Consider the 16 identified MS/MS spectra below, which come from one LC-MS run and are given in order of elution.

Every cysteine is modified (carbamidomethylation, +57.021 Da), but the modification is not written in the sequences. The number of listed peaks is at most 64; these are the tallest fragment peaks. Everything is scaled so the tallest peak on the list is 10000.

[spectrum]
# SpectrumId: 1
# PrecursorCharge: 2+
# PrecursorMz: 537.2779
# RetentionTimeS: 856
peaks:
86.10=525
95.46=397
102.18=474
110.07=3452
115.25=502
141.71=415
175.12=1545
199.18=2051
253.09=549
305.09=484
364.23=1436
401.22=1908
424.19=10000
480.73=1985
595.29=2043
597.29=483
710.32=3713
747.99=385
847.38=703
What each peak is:
ion	m/z
immonium L/I	86.10
immonium H	110.07
y1	175.12
a2	199.18
HD internal	253.09
b3	364.23
y3	401.22
y7++	424.19
y8++	480.73
y5	595.29
y6	710.32
y7	847.38
Candidate peptides:
- LLHDGHPER [confident, 99%]
Molecular formula: C46H72N16O14 | Monoisotopic mass: 1072.5414 Da | From protein: Spectrin alpha chain (PSYICH_LOCUS6512, A0A9P0G8J2)

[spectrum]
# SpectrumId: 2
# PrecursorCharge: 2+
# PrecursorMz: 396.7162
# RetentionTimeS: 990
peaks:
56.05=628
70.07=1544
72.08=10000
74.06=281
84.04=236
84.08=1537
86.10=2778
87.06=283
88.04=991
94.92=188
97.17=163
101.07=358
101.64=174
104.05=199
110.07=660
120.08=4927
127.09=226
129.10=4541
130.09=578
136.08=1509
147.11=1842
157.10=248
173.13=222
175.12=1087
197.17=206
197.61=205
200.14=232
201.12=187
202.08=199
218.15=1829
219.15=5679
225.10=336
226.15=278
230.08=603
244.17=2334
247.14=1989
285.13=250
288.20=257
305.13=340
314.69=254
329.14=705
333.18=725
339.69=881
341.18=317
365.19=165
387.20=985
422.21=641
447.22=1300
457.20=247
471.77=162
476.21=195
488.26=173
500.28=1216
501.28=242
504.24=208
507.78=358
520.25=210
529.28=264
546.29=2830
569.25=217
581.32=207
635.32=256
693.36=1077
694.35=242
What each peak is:
ion	m/z
immonium V	72.08
immonium K-NH3	84.08
immonium N	87.06
immonium D	88.04
immonium F	120.08
y1-H2O	129.10
y1-NH3	130.09
y1	147.11
y2-H2O	200.14
y2-NH3	201.12
ND-CO internal	202.08
y2	218.15
a2	219.15
ND internal	230.08
b2	247.14
VND internal	329.14
y3	333.18
y4	447.22
FVND internal	476.21
y5	546.29
y6	693.36
Candidate peptides:
- VFVNDAK [confident, 99%]
Molecular formula: C36H57N9O11 | Monoisotopic mass: 791.4178 Da | From protein: Mitochondrial cytochrome c oxidase subunit VIc/VIIs domain-containing protein (PSYICH_LOCUS12543, A0A9P0D9A0)

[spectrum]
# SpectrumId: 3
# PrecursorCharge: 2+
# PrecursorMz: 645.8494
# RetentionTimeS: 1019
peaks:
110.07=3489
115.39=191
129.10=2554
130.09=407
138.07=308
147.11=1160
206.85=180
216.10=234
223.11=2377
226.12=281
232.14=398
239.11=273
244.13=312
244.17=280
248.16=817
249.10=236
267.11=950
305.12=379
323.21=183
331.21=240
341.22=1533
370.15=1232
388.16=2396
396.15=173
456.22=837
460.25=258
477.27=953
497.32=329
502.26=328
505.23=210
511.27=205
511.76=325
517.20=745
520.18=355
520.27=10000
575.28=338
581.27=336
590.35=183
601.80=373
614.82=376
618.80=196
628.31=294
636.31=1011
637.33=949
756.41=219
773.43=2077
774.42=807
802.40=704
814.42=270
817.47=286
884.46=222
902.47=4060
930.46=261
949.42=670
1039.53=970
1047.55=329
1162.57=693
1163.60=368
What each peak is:
ion	m/z
y1-H2O	129.10
y1-NH3	130.09
y1	147.11
b2-H2O	226.12
b2	244.13
y2	248.16
y4	477.27
y5	590.35
parent-NH3++	637.33
b7	814.42
y7	817.47
y9	1047.55
y10	1162.57
Candidate peptides:
- KDTENLITQTK [probable, 90%]
Molecular formula: C54H95N15O21 | Monoisotopic mass: 1289.6827 Da | From protein: Uncharacterized protein (PSYICH_LOCUS3577, A0A9P0CRH9)
Probably co-isolated: SYHEEFRPPK, 2+, precursor 645.32. Ions: y2 244.17, y3 341.22, b3 388.16, y4 497.32, b4 517.20, y6 773.43, y7 902.47, y8 1039.53

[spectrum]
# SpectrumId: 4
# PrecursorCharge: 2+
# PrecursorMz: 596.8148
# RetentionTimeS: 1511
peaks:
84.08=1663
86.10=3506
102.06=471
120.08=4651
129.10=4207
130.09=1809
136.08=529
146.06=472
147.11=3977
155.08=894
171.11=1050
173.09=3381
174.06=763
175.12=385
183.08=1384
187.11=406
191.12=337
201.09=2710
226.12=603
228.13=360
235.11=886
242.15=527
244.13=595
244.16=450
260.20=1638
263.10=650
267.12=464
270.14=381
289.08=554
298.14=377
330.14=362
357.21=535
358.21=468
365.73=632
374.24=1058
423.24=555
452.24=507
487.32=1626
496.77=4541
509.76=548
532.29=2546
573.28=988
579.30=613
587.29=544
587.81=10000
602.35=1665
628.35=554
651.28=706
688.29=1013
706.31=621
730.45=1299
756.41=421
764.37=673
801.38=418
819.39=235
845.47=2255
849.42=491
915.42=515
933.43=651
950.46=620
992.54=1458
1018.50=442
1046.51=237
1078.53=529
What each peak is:
ion	m/z
immonium K-NH3	84.08
immonium L/I	86.10
a1	102.06
immonium F	120.08
y1-H2O	129.10
y1-NH3	130.09
y1	147.11
a2	173.09
b2-H2O	183.08
b2	201.09
IN internal	228.13
FD-CO internal	235.11
DK internal	244.13
y2	260.20
FD internal	263.10
b3-H2O	330.14
y3-NH3	357.21
y6++	365.73
y3	374.24
y7++	423.24
y4	487.32
y8++	496.77
y9++	532.29
parent-H2O++	587.81
y5	602.35
b6-H2O	688.29
b6	706.31
y6	730.45
b7-H2O	801.38
b7	819.39
y7	845.47
b8-H2O	915.42
b8	933.43
y8	992.54
b9	1046.51
Candidate peptides:
- EAFDKDINLK [confident, 99%]
Molecular formula: C53H85N13O18 | Monoisotopic mass: 1191.6136 Da | From protein: 6-phosphogluconate dehydrogenase, decarboxylating (PSYICH_LOCUS13550, A0A9P0D8A9)

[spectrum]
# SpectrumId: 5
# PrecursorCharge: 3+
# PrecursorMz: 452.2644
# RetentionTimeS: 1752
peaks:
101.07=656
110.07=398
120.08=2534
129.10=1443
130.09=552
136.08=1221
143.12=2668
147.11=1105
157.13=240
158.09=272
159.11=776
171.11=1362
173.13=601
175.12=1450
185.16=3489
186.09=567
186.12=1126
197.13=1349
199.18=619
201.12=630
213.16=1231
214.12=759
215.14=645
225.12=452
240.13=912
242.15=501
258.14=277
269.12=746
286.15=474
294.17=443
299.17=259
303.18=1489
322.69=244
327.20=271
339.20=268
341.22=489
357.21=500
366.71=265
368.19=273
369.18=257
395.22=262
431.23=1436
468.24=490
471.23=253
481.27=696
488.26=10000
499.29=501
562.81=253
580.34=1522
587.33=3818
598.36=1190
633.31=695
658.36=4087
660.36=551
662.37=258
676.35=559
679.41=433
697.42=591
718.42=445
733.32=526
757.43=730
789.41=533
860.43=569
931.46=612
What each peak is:
ion	m/z
immonium Q	101.07
VA-CO internal	143.12
y1-NH3	158.09
VA internal	171.11
TV-CO internal	173.13
y1	175.12
a2	185.16
QG internal	186.09
TV internal	201.12
b2	213.16
GTV-H2O internal	240.13
LQ internal	242.15
GTV internal	258.14
y3-NH3	286.15
y6++	294.17
LQG internal	299.17
y3	303.18
VAVG internal	327.20
b3	341.22
GTVV internal	357.21
y4	431.23
y5-NH3	471.23
b5-H2O	481.27
y5	488.26
b5	499.29
y12-H2O++	562.81
b6-H2O	580.34
y6	587.33
b6	598.36
y7	658.36
b7-H2O	679.41
b7	697.42
y8	757.43
Candidate peptides:
- VLQGTVVAVGQGAR [confident, 99%]
Molecular formula: C58H103N19O18 | Monoisotopic mass: 1353.7728 Da | From protein: 10 kDa heat shock protein, mitochondrial (PSYICH_LOCUS6026, A0A9P0CV72)

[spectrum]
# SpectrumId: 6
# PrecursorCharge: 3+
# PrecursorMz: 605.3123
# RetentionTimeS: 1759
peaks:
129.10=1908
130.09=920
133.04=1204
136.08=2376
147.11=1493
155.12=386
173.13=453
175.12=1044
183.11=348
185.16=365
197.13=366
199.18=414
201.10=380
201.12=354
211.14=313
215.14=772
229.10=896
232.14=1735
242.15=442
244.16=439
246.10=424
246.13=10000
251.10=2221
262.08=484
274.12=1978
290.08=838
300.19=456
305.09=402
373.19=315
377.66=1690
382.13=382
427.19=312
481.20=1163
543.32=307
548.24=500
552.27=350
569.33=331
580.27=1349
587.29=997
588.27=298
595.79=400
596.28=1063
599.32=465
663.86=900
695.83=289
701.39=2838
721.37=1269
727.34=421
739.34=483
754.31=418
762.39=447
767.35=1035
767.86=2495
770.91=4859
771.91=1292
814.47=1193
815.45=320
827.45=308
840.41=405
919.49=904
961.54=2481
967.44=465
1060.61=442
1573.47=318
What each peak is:
ion	m/z
y1-H2O	129.10
y1-NH3	130.09
a1	133.04
y1	147.11
a2	246.13
b2	274.12
b3	373.19
b6++	377.66
DEH internal	382.13
b7++	427.19
VDEH internal	481.20
y5	543.32
parent-H2O+++	599.32
y12++	663.86
y7	701.39
y13++	721.37
b6	754.31
y14-NH3++	762.39
y14++	770.91
y8	814.47
y15++	827.45
y9	961.54
y10	1060.61
Candidate peptides:
- CIVDEHVFIGTGPNKK [confident, 99%]
Molecular formula: C80H128N22O24S | Monoisotopic mass: 1812.9193 Da | From protein: DRBM domain-containing protein (PSYICH_LOCUS13006, A0A9P0D5G1)

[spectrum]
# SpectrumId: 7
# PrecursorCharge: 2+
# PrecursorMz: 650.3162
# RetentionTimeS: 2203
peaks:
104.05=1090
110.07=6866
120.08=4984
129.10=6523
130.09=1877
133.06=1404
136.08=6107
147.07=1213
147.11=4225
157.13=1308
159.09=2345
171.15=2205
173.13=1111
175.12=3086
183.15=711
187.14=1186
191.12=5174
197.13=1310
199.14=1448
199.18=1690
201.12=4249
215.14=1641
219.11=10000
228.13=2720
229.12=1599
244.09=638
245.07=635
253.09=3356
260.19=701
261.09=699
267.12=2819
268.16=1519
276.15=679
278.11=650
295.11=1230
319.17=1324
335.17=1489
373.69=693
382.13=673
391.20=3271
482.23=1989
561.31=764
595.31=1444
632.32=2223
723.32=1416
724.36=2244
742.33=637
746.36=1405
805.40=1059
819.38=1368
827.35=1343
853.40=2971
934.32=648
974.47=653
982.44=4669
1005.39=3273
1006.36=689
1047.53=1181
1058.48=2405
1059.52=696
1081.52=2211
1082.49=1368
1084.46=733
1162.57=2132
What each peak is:
ion	m/z
immonium F	120.08
immonium Y	136.08
y1	175.12
a2	191.12
b2	219.11
y3	319.17
y4	482.23
y5	595.31
y6	724.36
y7	853.40
y8	982.44
y9	1081.52
Candidate peptides:
- AFVEEEIYGSR [confident, 99%]
Molecular formula: C58H86N14O20 | Monoisotopic mass: 1298.6143 Da | From protein: chitin synthase (PSYICH_LOCUS15686, A0A9P0GLL1)

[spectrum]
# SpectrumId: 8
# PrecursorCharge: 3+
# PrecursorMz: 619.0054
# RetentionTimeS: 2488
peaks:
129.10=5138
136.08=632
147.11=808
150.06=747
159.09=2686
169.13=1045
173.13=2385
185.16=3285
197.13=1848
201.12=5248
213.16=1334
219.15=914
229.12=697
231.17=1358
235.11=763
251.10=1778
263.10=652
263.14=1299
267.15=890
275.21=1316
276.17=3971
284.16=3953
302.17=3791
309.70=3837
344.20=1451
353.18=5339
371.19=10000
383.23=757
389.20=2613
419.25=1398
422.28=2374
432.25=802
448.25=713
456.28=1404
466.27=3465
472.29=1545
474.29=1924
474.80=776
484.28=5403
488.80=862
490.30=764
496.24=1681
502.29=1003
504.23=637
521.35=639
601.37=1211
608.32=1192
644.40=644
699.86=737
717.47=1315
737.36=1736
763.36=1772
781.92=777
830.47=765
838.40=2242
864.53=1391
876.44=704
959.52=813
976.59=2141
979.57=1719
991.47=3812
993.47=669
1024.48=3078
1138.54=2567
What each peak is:
ion	m/z
y1-H2O	129.10
y1	147.11
y2	275.21
b2	276.17
y5++	309.70
FVP internal	344.20
y3	422.28
PVFK internal	472.29
b8++	496.24
y5-NH3	601.37
y6	717.47
b6	763.36
y13-NH3++	781.92
y7	864.53
b7	876.44
y8	979.57
b8	991.47
b9	1138.54
Candidate peptides:
- FKQETEIDFVPVFKK [confident, 99%]
Molecular formula: C89H135N19O24 | Monoisotopic mass: 1853.9927 Da | From protein: Serpin domain-containing protein (PSYICH_LOCUS5996, A0A9P0CN97)

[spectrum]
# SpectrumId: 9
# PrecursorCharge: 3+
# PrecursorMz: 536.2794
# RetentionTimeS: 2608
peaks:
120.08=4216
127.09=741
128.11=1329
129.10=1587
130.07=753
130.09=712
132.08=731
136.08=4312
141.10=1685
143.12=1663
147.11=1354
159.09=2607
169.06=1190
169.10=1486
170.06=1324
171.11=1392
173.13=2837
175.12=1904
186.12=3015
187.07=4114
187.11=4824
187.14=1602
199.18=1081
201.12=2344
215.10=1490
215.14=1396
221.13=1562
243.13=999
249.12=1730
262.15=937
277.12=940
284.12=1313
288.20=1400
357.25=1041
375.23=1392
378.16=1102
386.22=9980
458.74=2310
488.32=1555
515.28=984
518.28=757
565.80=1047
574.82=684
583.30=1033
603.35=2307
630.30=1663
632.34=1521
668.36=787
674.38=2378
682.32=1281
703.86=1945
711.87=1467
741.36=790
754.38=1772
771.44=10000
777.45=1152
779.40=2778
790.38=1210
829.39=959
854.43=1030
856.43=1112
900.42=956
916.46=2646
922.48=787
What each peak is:
ion	m/z
immonium F	120.08
a2	173.13
y1	175.12
b2	201.12
y2	288.20
TFE internal	378.16
y7++	458.74
y8++	515.28
y9++	565.80
y5	632.34
y11++	703.86
y12++	754.38
y6	779.40
y7	916.46
Candidate peptides:
- VTFETIHFTNEIR [confident, 99%]
Molecular formula: C73H111N19O22 | Monoisotopic mass: 1605.8151 Da

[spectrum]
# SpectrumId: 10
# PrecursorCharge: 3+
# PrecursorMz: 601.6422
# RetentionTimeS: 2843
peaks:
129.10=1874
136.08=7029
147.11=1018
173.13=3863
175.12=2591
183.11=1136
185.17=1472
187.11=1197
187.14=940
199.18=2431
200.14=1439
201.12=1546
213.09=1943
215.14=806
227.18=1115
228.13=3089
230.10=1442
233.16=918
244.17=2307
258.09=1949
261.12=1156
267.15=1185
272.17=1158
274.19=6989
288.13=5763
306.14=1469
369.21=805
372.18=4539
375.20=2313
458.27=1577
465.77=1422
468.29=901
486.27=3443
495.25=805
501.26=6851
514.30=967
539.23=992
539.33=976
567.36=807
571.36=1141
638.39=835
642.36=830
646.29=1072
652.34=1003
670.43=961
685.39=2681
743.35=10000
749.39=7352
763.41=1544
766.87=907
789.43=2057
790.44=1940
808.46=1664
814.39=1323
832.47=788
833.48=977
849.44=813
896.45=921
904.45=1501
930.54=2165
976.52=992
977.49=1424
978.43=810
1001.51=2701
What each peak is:
ion	m/z
immonium Y	136.08
y1	175.12
y2	274.19
PGTL internal	369.21
y6++	372.18
y4	486.27
b7	638.39
y5	646.29
y6	743.35
b9-H2O	808.46
y7	814.39
Candidate peptides:
- APGTLVVSTYAPCPDVR [probable, 90%]
Molecular formula: C79H127N21O25S | Monoisotopic mass: 1801.9033 Da | From protein: Phosphoribosylformylglycinamidine synthase (PSYICH_LOCUS4758, A0A9P0CKA6)

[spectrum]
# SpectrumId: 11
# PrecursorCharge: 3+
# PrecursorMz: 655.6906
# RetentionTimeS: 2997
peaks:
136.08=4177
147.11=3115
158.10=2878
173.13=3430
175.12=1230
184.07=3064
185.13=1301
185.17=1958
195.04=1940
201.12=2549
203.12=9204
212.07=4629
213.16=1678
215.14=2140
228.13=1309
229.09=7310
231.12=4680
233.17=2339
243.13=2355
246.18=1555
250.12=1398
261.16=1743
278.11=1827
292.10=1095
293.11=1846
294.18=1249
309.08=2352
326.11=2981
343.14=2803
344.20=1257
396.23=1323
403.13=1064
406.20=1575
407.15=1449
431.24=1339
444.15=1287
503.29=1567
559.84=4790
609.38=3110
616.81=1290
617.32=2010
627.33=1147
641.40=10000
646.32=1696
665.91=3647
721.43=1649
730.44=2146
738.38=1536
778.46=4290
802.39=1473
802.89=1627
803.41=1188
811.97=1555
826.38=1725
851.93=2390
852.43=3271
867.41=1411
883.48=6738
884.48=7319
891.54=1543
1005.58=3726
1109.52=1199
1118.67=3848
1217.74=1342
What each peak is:
ion	m/z
immonium Y	136.08
y1	147.11
LV-CO internal	185.17
b2-NH3	212.07
LV internal	213.16
EL-CO internal	215.14
LN internal	228.13
b2	229.09
EL internal	243.13
y2	246.18
NY-CO internal	250.12
NY internal	278.11
YE internal	293.11
b3-NH3	326.11
b3	343.14
PGQI internal	396.23
YEL internal	406.20
NYE internal	407.15
y9++	503.29
y10++	559.84
y11++	609.38
y6	641.40
y12++	665.91
y13-H2O++	721.43
y13++	730.44
y7	778.46
y14++	811.97
b15-NH3++	851.93
b15-NH3++ 13C	852.43
y8	891.54
y9	1005.58
y10	1118.67
y11	1217.74
Candidate peptides:
- NNNYELVLNIHPGQIVK [confident, 99%]
Molecular formula: C88H141N25O26 | Monoisotopic mass: 1964.0480 Da | From protein: Inter-alpha-trypsin inhibitor heavy chain H4-like (PSYICH_LOCUS14615, A0A9P0D959)

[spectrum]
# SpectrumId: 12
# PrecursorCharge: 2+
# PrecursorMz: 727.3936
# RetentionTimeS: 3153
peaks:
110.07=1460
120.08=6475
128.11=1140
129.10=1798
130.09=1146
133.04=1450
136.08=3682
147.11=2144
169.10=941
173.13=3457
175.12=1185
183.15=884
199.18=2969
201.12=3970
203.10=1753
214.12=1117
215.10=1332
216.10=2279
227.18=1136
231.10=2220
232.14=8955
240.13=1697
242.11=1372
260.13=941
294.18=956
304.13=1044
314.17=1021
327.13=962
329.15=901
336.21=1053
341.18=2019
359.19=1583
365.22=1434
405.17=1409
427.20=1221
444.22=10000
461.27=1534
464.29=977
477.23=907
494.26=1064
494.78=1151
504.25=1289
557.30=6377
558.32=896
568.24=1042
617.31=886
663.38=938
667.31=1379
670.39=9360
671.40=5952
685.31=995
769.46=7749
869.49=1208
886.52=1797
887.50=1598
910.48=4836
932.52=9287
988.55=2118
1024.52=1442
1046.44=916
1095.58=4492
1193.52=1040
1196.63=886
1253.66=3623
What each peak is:
ion	m/z
immonium Y	136.08
a2	173.13
y1	175.12
LL-CO internal	199.18
b2	201.12
LL internal	227.18
y2	232.14
b3-H2O	240.13
TGT-H2O internal	242.11
TGT internal	260.13
YY internal	327.13
b4-H2O	341.18
b4	359.19
y4-NH3	427.20
y4	444.22
b5-H2O	504.25
y5	557.30
b6-H2O	667.31
y6	670.39
b6	685.31
y7	769.46
y8	932.52
y9	1095.58
y10	1196.63
y11	1253.66
Candidate peptides:
- VTGTYYVLLPDGR [probable, 90%]
Molecular formula: C67H104N16O20 | Monoisotopic mass: 1452.7613 Da | From protein: Uncharacterized protein (PSYICH_LOCUS3268, A0A9P0CLK8)
Probably co-isolated: VDNTNPYWVAFK, 2+, precursor 727.36. Ions: y1 147.11, b2 215.10, y2 294.18, b3 329.15, y3 365.22, y4 464.29, y7 910.48, y8 1024.52

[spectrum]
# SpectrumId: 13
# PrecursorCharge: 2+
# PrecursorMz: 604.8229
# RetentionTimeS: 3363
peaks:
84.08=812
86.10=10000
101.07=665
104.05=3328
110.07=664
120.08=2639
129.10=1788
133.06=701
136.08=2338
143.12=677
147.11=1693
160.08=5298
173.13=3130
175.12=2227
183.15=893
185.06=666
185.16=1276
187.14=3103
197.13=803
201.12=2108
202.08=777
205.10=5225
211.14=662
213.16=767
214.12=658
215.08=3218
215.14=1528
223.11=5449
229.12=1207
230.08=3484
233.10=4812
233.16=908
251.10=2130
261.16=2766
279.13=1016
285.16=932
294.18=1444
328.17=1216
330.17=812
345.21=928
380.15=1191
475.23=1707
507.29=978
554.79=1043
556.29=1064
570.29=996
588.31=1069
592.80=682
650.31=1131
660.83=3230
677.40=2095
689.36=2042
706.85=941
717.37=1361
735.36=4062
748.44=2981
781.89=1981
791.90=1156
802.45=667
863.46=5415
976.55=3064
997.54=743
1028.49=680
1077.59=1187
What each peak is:
ion	m/z
immonium K-NH3	84.08
immonium L/I	86.10
immonium M	104.05
immonium F	120.08
y1-H2O	129.10
y1	147.11
a2	205.10
b2-H2O	215.08
b2	233.10
GLN internal	285.16
y2	294.18
b3-H2O	328.17
TID internal	330.17
y4	507.29
y6	677.40
y7	748.44
y8	863.46
y9	976.55
y10	1077.59
Candidate peptides:
- MTIDAGLNVFK [confident, 99%]
Molecular formula: C54H89N13O16S | Monoisotopic mass: 1207.6271 Da | From protein: Carboxylesterase type B domain-containing protein (PSYICH_LOCUS13980, A0A9P0D7M9)

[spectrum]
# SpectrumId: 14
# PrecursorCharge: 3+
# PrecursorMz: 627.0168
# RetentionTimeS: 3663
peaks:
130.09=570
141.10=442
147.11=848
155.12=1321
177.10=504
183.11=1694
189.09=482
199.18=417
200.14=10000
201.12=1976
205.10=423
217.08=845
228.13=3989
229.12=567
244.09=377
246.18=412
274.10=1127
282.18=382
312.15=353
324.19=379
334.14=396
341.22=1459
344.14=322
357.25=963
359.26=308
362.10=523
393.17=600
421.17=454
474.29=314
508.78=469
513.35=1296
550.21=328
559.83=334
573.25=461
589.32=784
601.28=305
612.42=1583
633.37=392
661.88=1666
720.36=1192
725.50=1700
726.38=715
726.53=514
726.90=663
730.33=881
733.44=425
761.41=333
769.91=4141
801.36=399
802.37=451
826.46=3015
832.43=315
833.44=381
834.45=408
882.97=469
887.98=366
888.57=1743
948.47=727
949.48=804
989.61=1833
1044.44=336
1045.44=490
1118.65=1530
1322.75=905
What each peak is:
ion	m/z
y1-NH3	130.09
y1	147.11
GF-CO internal	177.10
IS-H2O internal	183.11
SE-CO internal	189.09
a2	200.14
IS internal	201.12
GF internal	205.10
SE internal	217.08
b2	228.13
SEG internal	274.10
b3-NH3	324.19
EGF internal	334.14
b3	341.22
y3	357.25
SEGF internal	421.17
y4	513.35
y9++	559.83
y5	612.42
y10++	633.37
y11++	661.88
y6	725.50
y13-NH3++	761.41
y13++	769.91
y14++	826.46
y7	888.57
y8	989.61
y9	1118.65
y11	1322.75
Candidate peptides:
- NLISEGFETYIVRPIK [confident, 99%]
Molecular formula: C87H139N21O25 | Monoisotopic mass: 1878.0251 Da | From protein: Uncharacterized protein (PSYICH_LOCUS14928, A0A9P0GMS7)

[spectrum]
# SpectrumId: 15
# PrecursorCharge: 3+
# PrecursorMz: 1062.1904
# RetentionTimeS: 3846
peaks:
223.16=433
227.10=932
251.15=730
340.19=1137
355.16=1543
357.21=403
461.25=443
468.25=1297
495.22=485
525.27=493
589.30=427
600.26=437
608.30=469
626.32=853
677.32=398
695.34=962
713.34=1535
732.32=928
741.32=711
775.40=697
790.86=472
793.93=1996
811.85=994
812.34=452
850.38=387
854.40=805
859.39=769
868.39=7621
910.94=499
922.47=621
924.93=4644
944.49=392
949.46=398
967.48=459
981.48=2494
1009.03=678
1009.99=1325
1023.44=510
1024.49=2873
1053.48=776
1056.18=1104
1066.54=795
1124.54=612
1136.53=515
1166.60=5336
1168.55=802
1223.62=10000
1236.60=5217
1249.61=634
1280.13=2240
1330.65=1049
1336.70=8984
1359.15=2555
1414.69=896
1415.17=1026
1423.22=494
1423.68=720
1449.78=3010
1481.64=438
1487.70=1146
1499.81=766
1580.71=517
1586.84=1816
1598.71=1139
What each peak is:
ion	m/z
HI-CO internal	223.16
PE internal	227.10
HI internal	251.15
b3	340.19
PEQ internal	355.16
y4	461.25
b4	468.25
b5	525.27
y5	589.30
PEQGTS internal	600.26
b6-H2O	608.30
b6	626.32
b7-H2O	695.34
b7	713.34
y7	775.40
y14++	793.93
b16-H2O++	859.39
b16++	868.39
y8	922.47
b17++	924.93
b18++	981.48
y18++	1009.03
b19++	1009.99
b10	1053.48
parent-H2O+++	1056.18
y19++	1066.54
y10	1166.60
y11	1223.62
y22++	1236.60
y23++	1280.13
y24++	1330.65
y12	1336.70
y25++	1359.15
y26-NH3++	1414.69
y13	1449.78
b14-H2O	1481.64
y27++	1487.70
b15-H2O	1580.71
y14	1586.84
b15	1598.71
Candidate peptides:
- LPEQGTSPQDDETTVHIIGPFFSVQSAQR [probable, 95%]
- PLEQGTSPQDDETTVHIIGPFFSVQSAQR [unlikely, 5%]
Molecular formula: C139H214N38O48 | Monoisotopic mass: 3183.5473 Da | From protein: RRM domain-containing protein (PSYICH_LOCUS3163, A0A9P0G9Z4)

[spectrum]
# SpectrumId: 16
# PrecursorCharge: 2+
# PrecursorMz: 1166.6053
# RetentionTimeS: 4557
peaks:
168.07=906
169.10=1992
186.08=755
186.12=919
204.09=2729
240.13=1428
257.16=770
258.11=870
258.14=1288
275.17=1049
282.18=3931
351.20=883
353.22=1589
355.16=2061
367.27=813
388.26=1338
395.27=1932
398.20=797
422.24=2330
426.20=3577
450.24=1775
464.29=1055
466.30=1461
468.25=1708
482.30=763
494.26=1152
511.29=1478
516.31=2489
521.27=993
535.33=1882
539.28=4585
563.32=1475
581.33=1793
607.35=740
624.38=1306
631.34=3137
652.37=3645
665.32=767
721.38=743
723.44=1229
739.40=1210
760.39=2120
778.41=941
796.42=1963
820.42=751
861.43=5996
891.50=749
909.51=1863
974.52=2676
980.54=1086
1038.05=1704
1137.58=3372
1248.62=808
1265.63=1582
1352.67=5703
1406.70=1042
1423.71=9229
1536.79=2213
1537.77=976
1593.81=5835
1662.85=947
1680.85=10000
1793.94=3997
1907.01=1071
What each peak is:
ion	m/z
AP internal	169.10
APA internal	240.13
y2-H2O	257.16
b3	258.11
y2-NH3	258.14
y2	275.17
PAL internal	282.18
APAL internal	353.22
b4	355.16
y3	388.26
PALL internal	395.27
a5	398.20
b5	426.20
PALLS internal	482.30
a6	511.29
y4	516.31
b6-H2O	521.27
b6	539.28
y5	631.34
b7	652.37
b8-H2O	721.38
b8	739.40
y6	760.39
b9-H2O	778.41
b9	796.42
y7	861.43
b10-H2O	891.50
b10	909.51
y8	974.52
b11	980.54
y19++	1038.05
y9	1137.58
y10-NH3	1248.62
y10	1265.63
y11	1352.67
y12	1423.71
y13	1536.79
y14	1593.81
y15-H2O	1662.85
y15	1680.85
y16	1793.94
y17	1907.01
Candidate peptides:
- ADAPALLSGIASQYITEDQLQK [confident, 99%]
Molecular formula: C102H166N26O36 | Monoisotopic mass: 2331.1958 Da | From protein: Aminopeptidase (PSYICH_LOCUS12118, A0A9P0D8E9)

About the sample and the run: The analysed material came from Psylliodes chrysocephalus. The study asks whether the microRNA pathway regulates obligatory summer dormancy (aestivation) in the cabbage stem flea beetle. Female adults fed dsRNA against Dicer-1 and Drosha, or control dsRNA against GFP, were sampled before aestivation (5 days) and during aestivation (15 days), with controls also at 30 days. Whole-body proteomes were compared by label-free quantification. Recorded for this sample: material: whole body, adult females (pool of 4). The enzyme used for digestion was trypsin. Run on Q Exactive, fragmented with HCD.